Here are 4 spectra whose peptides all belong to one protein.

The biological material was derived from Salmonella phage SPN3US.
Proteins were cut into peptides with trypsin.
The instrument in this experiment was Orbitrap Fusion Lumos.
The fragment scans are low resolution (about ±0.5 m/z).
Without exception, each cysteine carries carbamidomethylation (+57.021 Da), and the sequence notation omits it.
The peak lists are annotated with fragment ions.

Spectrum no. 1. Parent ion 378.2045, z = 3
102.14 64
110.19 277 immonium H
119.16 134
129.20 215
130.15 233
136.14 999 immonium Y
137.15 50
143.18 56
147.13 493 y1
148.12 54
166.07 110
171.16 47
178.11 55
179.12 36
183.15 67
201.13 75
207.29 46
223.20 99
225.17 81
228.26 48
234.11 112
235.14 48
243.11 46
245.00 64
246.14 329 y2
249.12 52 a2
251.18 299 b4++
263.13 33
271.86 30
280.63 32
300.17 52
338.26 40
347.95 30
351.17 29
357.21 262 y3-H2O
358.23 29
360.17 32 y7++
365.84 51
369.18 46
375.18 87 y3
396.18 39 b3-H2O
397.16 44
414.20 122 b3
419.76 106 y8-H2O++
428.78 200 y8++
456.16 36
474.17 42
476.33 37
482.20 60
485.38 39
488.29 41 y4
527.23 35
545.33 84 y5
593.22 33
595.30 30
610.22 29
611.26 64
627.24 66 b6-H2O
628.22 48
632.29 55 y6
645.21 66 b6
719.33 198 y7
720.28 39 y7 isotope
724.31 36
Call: YLHSSGLEVK
Match confidence: very strong
Runners-up: nothing close

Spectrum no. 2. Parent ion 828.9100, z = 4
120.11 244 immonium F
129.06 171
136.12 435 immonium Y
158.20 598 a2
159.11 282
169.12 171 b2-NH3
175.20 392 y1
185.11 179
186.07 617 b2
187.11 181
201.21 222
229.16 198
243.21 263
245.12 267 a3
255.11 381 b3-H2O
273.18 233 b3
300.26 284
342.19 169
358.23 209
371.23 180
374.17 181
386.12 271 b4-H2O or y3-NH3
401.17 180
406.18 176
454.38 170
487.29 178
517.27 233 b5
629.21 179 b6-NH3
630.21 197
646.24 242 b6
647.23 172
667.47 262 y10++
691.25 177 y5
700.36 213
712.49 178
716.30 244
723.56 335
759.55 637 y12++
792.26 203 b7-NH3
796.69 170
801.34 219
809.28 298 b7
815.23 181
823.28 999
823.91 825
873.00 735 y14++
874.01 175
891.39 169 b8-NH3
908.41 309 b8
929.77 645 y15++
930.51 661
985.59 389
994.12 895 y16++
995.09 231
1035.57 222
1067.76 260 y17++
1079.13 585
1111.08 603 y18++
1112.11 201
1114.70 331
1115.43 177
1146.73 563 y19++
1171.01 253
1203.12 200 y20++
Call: NASMLEYVIASM(ox)QNVQALRPFLEQCIDR
Match confidence: very strong
Runners-up: nothing close

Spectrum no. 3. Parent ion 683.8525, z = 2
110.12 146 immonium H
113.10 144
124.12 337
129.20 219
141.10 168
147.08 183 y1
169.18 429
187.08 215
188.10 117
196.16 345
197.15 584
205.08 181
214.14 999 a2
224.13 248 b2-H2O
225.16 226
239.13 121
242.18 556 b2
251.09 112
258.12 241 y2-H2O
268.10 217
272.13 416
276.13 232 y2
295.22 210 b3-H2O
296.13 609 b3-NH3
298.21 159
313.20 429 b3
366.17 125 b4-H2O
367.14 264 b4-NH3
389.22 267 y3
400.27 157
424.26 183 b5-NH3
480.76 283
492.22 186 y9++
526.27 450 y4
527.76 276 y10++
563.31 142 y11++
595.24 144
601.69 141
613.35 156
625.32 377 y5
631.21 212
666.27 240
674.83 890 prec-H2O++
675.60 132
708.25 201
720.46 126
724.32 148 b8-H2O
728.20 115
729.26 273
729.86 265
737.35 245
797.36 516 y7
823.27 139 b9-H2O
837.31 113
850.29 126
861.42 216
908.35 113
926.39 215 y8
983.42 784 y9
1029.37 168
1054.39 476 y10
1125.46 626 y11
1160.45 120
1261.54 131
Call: QLAAGEGDVHIEK
Match confidence: very strong
Runners-up: nothing close

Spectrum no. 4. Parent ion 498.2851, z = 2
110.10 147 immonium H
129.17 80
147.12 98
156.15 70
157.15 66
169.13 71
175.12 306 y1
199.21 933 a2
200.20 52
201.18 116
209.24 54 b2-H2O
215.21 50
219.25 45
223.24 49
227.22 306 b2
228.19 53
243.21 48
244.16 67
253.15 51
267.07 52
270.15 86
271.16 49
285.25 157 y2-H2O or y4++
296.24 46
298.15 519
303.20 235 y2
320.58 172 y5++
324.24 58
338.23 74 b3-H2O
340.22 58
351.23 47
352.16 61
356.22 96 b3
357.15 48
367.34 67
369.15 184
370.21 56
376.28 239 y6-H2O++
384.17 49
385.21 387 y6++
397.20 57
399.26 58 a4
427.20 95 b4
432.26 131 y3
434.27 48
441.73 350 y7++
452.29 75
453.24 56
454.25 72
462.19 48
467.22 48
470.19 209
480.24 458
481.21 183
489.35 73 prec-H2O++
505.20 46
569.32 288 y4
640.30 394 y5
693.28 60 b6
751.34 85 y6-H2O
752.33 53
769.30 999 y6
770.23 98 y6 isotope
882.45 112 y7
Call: LIEAHEKR
Match confidence: very strong
Runners-up: nothing close

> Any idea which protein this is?
Putative virion structural protein 5 (SPN3US_0051, G5DEE4).

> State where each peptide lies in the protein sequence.
YLHSSGLEVK (67-76), NASMLEYVIASMQNVQALRPFLEQCIDR (80-107), QLAAGEGDVHIEK (272-284), LIEAHEKR (285-292).

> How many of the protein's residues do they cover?
Out of 310 residues, 59; that is 19%.